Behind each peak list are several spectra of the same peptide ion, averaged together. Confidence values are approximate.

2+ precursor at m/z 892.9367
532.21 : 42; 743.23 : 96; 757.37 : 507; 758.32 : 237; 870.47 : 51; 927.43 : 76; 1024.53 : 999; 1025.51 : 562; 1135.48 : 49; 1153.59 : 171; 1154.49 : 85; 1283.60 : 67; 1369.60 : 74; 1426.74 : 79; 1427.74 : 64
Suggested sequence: EGATGSEEPGLPEAALTR
Certainty: 0.90
Close rivals: none
PTMs: none
Theoretical neutral mass: 1783.8588 Da
Bonds covered: 7 of 17
Identified fragments: {"b8-H2O": 743.23, "y7": 757.37, "y7 13C": 758.32, "y8": 870.47, "y9": 927.43, "y10": 1024.53, "y10 13C": 1025.51, "y11-H2O": 1135.48, "y11": 1153.59, "y11 13C": 1154.49, "y13": 1369.60, "y14": 1426.74, "y14 13C": 1427.74}

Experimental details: Biological source: Zea mays. Ions fragmented via HCD. Fragments were measured at unit resolution, so match them within 0.5 m/z.